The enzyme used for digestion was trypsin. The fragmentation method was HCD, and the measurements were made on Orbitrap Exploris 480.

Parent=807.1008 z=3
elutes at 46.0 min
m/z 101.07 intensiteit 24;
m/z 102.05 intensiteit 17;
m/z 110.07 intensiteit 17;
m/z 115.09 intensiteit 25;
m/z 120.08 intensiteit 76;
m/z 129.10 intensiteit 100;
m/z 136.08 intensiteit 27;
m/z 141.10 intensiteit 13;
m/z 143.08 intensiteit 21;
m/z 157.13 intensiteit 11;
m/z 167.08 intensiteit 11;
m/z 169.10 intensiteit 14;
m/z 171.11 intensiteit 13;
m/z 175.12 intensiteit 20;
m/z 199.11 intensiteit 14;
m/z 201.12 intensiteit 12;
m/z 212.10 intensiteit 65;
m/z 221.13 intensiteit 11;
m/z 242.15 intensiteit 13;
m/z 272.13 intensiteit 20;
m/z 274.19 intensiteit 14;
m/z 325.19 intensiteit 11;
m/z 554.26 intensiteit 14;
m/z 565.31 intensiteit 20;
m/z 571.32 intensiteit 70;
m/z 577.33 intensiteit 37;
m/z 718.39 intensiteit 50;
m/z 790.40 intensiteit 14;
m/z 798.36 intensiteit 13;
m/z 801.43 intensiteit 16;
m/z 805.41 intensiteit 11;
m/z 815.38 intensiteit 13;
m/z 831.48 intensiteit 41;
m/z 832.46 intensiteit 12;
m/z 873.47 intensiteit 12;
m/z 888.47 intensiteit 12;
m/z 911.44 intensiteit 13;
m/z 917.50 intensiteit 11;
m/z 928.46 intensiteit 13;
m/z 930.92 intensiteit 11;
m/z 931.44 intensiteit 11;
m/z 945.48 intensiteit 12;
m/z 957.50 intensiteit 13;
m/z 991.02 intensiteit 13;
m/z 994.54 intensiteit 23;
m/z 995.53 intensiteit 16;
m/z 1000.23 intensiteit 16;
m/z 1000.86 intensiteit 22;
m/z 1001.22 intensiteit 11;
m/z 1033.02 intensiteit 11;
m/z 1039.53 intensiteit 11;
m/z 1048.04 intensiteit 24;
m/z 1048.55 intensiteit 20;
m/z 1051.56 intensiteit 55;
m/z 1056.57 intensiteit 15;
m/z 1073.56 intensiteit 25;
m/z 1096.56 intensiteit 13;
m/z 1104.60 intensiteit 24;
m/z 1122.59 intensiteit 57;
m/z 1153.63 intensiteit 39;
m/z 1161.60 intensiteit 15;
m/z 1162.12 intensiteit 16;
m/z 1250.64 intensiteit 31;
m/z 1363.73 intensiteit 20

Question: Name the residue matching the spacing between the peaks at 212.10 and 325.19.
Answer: gap=113.09; residue=leucine or isoleucine (L/I); residue mass=113.08

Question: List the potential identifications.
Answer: PNINDNFLKLQAGYLFPEIGR
ID confidence: secure
Other contenders: nothing close

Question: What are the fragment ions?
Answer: 120.08 immonium F, 571.32 y5, 212.10 b2, 1122.59 y10, 1051.56 y9, 718.39 y6, 831.48 y7, 1250.64 y11, 136.08 immonium Y, 1104.60 y19++, 101.07 immonium Q, 1048.04 y18++, 994.54 y8, 1363.73 y12, 175.12 y1, 102.05 immonium E, 801.43 precursor-NH3+++, 1161.60 y20++, 554.26 b5, 928.46 b8, 911.44 b8-NH3, 171.11 internal IG, 242.15 internal LQ, 991.02 y17++, 1039.53 b9-NH3, 325.19 b3

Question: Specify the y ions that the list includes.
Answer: y1, y5, y6, y7, y8, y9, y10, y11, y12, y17, y18, y19 and y20.

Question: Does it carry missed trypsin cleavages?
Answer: 1 in total, after K9.

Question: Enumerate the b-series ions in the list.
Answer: b2, b3, b5 and b8.